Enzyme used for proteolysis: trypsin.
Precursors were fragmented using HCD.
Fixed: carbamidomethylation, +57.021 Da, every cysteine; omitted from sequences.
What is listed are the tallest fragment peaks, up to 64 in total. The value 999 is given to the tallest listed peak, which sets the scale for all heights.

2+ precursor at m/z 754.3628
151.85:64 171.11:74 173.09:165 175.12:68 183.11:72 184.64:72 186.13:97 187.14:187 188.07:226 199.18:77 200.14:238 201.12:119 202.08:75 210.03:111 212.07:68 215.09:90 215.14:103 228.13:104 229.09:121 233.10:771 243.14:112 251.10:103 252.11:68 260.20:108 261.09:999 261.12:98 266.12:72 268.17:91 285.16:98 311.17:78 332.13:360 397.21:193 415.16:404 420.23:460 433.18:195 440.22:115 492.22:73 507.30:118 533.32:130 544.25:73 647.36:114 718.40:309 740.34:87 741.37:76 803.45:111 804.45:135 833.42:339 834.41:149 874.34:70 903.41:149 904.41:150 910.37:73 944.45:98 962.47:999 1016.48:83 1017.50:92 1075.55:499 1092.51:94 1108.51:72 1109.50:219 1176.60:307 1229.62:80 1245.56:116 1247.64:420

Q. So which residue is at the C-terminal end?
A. The residue is lysine (K).

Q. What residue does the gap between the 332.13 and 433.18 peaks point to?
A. The spacing of 101.05 matches threonine (T), whose residue mass is 101.05.

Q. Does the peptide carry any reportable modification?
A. None.

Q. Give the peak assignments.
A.
ion	m/z
y2	260.20
y3	420.23
y4	533.32
y5	647.36
y6	718.40
y7	833.42
y8	962.47
y9	1075.55
y10	1176.60
y11	1247.64
b2	261.09
b3	332.13
b4	433.18
y8-H2O	944.45
y11-H2O	1229.62
b4-H2O	415.16
a2	233.10
AT internal	173.09
TI-CO internal	187.14
NI-CO internal	200.14
TI internal	215.14
NI internal	228.13
IE internal	243.14

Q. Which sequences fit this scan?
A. MEATIEDANICLK
Confidence in the match: 99%
Other contenders: -

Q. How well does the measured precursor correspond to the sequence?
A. Theoretical m/z 754.3602; mass error +3.5 ppm.